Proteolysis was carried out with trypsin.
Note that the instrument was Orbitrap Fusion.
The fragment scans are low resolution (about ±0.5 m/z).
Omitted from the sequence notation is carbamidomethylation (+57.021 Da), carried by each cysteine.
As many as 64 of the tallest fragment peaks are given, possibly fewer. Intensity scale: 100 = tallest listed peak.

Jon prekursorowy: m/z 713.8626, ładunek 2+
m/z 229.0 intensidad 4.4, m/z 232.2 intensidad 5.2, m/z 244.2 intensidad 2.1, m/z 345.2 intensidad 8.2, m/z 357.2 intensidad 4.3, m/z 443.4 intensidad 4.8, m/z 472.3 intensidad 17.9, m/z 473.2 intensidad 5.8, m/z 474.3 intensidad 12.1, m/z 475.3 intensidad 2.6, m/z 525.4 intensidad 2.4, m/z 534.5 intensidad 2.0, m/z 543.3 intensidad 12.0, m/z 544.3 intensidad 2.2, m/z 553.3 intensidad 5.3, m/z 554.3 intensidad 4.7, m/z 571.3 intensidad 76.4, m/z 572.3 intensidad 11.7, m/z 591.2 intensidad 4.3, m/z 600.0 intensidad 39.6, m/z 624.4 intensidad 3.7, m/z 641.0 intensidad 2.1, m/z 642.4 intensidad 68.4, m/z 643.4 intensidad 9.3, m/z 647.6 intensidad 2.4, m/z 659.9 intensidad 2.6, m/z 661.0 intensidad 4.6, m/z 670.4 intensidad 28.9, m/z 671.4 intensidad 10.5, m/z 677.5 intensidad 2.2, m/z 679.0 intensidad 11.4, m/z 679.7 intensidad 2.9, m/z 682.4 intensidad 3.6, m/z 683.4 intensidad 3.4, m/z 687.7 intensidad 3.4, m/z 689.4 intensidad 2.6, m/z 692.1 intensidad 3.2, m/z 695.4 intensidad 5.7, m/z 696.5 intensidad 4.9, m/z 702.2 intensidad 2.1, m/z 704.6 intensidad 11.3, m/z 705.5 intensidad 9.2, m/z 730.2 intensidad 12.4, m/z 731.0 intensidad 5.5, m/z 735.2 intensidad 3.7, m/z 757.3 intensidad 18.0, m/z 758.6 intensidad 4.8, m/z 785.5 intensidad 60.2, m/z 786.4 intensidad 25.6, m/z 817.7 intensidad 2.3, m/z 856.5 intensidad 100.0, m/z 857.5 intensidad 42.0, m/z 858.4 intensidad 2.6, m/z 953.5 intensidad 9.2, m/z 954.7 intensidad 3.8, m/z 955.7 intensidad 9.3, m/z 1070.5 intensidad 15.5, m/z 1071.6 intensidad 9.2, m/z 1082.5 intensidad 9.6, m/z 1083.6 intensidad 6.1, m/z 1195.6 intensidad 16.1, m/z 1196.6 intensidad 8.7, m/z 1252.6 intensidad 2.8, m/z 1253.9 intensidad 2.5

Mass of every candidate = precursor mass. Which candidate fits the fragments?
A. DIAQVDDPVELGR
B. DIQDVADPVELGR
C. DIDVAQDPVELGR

B, which is DIQDVADPVELGR. A count of matched b and y ions gives 13 for A, 19 for B and 15 for C.

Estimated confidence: 99%
Ion assignments:
ion	m/z
b2	229.0
y2	232.2
y3	345.2
b3	357.2
b4	472.3
b4 iso1	473.2
y4	474.3
y4 iso1	475.3
a5	543.3
b5-H2O	553.3
b5	571.3
b5 iso1	572.3
y11²⁺	600.0
b6-H2O	624.4
b6	642.4
b6 iso1	643.4
y6	670.4
y6 iso1	671.4
b7	757.3
y7	785.5
y7 iso1	786.4
y8	856.5
y8 iso1	857.5
b9	953.5
b9 iso1	954.7
y9	955.7
y10	1070.5
y10 iso1	1071.6
b10	1082.5
b10 iso1	1083.6
b11	1195.6
b11 iso1	1196.6
b12	1252.6